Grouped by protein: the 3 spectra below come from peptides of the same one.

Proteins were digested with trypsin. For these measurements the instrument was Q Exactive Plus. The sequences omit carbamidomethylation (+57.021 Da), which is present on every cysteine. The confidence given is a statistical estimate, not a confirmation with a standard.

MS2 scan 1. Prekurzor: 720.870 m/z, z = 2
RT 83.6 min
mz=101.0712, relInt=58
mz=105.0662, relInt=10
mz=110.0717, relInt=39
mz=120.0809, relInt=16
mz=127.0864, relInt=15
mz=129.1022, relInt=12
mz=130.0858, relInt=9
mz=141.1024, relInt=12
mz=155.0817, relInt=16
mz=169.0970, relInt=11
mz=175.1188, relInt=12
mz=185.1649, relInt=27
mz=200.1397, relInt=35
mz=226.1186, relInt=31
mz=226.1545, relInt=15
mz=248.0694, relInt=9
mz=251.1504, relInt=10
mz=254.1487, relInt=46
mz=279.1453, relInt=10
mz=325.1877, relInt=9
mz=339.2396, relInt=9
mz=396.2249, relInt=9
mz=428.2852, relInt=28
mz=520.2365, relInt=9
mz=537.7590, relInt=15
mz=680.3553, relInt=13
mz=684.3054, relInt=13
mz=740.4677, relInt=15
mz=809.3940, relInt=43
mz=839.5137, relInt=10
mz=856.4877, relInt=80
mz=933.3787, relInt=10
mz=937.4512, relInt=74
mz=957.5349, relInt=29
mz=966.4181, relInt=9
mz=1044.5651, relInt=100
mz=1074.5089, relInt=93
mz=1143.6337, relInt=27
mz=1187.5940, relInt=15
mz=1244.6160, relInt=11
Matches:
  GPVIHQEMIGGFR | 90%
Labelled peaks:
- immonium Q, 101.07
- immonium H, 110.07
- immonium F, 120.08
- a(2), 127.09
- b(2), 155.08
- y(1), 175.12
- a(3), 226.15
- internal IH, 251.15
- b(3), 254.15
- y(9)(2+), 537.76
- y(6), 680.36
- y(7), 809.39
- y(8), 937.45
- y(9), 1074.51
- y(10), 1187.59

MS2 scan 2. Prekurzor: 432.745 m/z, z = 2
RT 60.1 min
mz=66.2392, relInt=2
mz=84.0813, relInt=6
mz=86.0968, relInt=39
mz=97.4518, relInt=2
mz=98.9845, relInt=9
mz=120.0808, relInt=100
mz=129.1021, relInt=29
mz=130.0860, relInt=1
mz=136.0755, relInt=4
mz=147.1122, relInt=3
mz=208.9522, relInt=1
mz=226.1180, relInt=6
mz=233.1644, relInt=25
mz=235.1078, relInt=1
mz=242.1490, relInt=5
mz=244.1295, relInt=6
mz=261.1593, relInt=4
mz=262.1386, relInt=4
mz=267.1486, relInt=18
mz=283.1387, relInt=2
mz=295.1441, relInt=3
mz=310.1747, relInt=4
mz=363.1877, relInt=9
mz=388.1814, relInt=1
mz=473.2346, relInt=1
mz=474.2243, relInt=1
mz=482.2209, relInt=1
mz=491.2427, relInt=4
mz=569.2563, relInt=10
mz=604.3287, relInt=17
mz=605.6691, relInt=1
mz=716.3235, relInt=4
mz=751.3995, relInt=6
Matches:
  LFIQTDK | 99%
Labelled peaks:
- immonium K-17, 84.08
- immonium L/I, 86.10
- immonium F, 120.08
- y(1)-18, 129.10
- y(1)-17, 130.09
- y(1), 147.11
- a(2), 233.16
- internal IQ, 242.15
- y(2)-18, 244.13
- b(2), 261.16
- y(2), 262.14
- y(3), 363.19
- y(4)-18, 473.23
- y(4)-17, 474.22
- y(4), 491.24
- y(5), 604.33
- y(6), 751.40

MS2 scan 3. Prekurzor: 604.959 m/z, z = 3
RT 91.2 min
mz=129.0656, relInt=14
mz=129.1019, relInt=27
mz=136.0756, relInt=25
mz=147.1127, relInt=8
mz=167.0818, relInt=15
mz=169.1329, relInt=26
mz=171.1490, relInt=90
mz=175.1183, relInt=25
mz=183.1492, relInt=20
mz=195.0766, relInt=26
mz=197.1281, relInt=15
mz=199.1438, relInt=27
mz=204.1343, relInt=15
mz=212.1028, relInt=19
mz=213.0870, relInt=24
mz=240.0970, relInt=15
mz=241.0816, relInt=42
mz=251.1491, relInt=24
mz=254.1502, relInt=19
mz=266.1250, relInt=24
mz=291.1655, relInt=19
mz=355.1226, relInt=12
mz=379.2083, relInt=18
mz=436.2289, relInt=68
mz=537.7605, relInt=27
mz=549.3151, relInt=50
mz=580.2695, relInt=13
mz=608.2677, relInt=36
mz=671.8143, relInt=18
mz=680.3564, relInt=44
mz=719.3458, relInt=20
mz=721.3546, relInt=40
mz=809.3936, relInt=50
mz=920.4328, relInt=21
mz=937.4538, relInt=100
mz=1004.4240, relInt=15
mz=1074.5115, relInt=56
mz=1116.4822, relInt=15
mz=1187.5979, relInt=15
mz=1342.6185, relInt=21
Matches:
  QEDGPVIHQEMIGGFR | 99%
Labelled peaks:
- internal PV-28, 169.13
- y(1), 175.12
- internal PV, 197.13
- b(2)-18, 240.10
- b(2)-17, 241.08
- internal IH, 251.15
- internal GPV, 254.15
- internal HQ, 266.13
- b(3)-18, 355.12
- y(3), 379.21
- y(4), 436.23
- y(9)(2+), 537.76
- y(5), 549.32
- b(6)-18, 608.27
- y(6), 680.36
- b(7)-18, 721.35
- y(7), 809.39
- y(8)-17, 920.43
- y(8), 937.45
- y(9), 1074.51
- y(10), 1187.60

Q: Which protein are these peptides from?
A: Complement C3 (C3, Q2UVX4, Bos taurus).